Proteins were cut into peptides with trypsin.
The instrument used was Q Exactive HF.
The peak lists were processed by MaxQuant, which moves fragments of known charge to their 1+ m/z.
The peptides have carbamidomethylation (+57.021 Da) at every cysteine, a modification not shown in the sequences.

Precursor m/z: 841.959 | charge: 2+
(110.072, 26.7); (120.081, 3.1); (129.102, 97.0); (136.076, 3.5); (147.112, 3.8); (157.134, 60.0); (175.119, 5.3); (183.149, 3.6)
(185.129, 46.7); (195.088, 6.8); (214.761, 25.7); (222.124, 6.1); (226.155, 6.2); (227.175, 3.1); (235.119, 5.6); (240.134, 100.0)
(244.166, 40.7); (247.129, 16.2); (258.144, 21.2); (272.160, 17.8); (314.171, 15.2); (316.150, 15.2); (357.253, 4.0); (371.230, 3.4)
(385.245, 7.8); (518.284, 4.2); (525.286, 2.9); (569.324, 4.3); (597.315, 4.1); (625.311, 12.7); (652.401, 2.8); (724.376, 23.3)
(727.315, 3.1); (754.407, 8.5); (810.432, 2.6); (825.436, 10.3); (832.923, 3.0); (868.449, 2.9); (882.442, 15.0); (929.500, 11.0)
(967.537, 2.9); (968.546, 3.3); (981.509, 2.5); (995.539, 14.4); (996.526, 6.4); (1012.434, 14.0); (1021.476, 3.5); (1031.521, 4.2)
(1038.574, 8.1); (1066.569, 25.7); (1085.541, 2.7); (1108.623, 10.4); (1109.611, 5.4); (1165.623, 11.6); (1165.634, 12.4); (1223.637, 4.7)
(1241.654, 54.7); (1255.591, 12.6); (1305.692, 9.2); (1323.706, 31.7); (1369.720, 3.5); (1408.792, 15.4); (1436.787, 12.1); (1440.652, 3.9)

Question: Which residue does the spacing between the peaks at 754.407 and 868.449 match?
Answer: With a residue mass of 114.043, asparagine (N) matches the gap of 114.042.

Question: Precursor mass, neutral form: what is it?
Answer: With 1.00728 as the proton mass, (m/z − 1.00728) × 2 = 1681.903 Da.

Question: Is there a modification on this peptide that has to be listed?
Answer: No modification to report.

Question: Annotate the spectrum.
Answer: imm H 110.072; imm Y 136.076; a2 157.134; b2 185.129; int. VTG-18 240.134; y2 247.129; int. VTG 258.144; int. TGL 272.160; b3 314.171; int. IEK 371.230; int. TGLL 385.245; y5 518.284; int. PIYNH 625.311; b6 652.401; int. PIYNHV 724.376; y7 754.407; y8 868.449; b8 929.500; y9 1031.521; a9 1038.574; b9 1066.569; b10 1165.634; y11-18 1223.637; y11 1241.654; b12-18 1305.692; b12 1323.706; a13 1408.792; b13 1436.787

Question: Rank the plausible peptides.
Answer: AIEKPIYNHVTGLLD
Posterior probability: 0.99
Could also be: none

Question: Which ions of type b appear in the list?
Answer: b2, b3, b6, b8, b9, b10, b12 and b13.

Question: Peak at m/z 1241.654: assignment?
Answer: m/z 1241.654: y11, the last 11 residues (PIYNHVTGLLD), charge 1+.

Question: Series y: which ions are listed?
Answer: y2, y5, y7, y8, y9 and y11.